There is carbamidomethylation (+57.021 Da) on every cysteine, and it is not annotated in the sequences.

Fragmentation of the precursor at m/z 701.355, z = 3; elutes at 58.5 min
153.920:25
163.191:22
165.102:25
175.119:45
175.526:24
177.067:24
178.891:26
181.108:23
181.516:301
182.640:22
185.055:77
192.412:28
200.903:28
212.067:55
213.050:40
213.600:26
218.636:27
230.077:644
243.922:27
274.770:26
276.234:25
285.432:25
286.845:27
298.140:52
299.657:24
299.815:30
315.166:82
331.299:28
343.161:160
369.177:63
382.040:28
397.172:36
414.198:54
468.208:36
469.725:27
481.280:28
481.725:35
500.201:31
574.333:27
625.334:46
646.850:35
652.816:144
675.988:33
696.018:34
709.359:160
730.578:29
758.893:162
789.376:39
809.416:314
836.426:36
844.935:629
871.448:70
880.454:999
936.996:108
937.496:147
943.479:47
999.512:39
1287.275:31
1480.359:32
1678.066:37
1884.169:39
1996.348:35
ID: DNIAATVLMVREEEVGAER (99%)
Formula: C87H148N26O32S
Theoretical neutral mass: 2101.0474 Da
Bond coverage: 9 of 18
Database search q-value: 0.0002
Residues the ladder does not order: D1-N2, M9-E12, E13-E18
Peak annotations: 175.12 is y1, 212.07 is b2-H2O, 213.05 is b2-NH3, 230.08 is b2, 315.17 is a3, 343.16 is b3, 397.17 is b4-NH3, 414.20 is b4, 468.21 is b5-NH3, 652.82 is y11^2, 709.36 is y12^2, 758.89 is y13^2, 789.38 is y7, 809.42 is y14^2, 836.43 is y15-NH3^2, 844.94 is y15^2, 871.45 is y16-H2O^2, 880.45 is y16^2, 937.00 is y17^2, 937.50 is y17^2 M+1

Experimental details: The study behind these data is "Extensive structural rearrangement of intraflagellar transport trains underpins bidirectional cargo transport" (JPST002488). In terms of species, the sample is from Chlamydomonas reinhardtii. Experimental condition: strain: CC-4422 (dhc1b-3, mt+); genotype: dhc1b-3 temperature-sensitive dynein-2 heavy chain mutant; material: cilia; treatment: 34 °C for 10 hours, in situ DSSO cross-linking; medium: Tris-acetate-phosphate (TAP); extract: DSSO cross-linked peptides, size exclusion chromatography fraction; fraction: SEC C4. Enzymatic digestion was performed using trypsin. The mass spectrometer was Orbitrap Eclipse.